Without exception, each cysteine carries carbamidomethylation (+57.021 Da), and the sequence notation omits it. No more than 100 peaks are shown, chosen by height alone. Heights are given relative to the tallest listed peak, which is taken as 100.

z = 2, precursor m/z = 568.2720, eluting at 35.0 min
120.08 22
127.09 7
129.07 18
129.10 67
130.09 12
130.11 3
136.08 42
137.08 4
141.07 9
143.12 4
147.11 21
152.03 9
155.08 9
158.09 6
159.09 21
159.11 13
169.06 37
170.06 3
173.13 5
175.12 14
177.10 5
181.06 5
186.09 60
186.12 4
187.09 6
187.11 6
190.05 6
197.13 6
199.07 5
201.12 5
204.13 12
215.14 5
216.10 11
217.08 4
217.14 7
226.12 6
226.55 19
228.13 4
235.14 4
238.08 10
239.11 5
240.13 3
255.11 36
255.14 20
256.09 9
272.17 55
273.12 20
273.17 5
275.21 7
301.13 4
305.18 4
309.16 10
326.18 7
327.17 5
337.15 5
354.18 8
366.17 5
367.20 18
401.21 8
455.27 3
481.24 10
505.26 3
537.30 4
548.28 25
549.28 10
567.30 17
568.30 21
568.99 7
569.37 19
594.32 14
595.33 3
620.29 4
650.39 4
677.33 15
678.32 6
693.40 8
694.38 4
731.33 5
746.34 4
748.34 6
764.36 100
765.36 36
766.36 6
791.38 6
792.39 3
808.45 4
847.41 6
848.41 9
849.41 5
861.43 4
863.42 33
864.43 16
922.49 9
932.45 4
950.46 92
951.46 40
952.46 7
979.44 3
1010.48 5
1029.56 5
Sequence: GQSVSEFEPR 99%
PTMs: none
Formula: C48H74N14O18
Share of listed intensity explained: 56%
Backbone bonds with an ion: 8 of 9
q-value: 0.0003
Protein: ABC-type dipeptide transport system, periplasmic component (Ferpe_0304, H9UAA2)
Species: Fervidobacterium pennivorans
Measured neutral mass: 1134.529 Da
Matched peaks:
y1 +R: 175.12
y2 +P: 272.17
y3 +E: 401.21
y4 +F: 548.28
y5 +E: 677.33
y6 +S: 764.36
y7 +V: 863.42
y8 +S: 950.46
b2 +GQ: 186.09
b3 +S: 273.12
y2-NH3: 255.14
y6-H2O: 746.34
y8-H2O: 932.45
b2-NH3: 169.06
b3-H2O: 255.11
b3-NH3: 256.09
b4-H2O: 354.18
a2: 158.09
int SV-CO: 159.11
int SV: 187.11
int SE-H2O: 199.07
int QS: 216.10
int SE: 217.08
immonium F: 120.08
b2-NH3 M+1: 170.06
b2 M+1: 187.09
y2 M+1: 273.17
y4 M+1: 549.28
y5 M+1: 678.32
y6 M+1: 765.36
y6 M+2: 766.36
y7 M+1: 864.43
y8 M+1: 951.46
y8 M+2: 952.46

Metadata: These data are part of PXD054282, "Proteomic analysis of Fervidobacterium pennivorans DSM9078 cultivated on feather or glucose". The sample originates from Fervidobacterium pennivorans DSM 9078. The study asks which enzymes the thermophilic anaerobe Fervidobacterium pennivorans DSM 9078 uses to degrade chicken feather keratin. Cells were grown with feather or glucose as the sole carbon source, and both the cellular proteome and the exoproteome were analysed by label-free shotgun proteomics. The sample: strain: DSM 9078; genome: CP003260. Enzymatic digestion was performed using trypsin. Recorded on Orbitrap Exploris 480.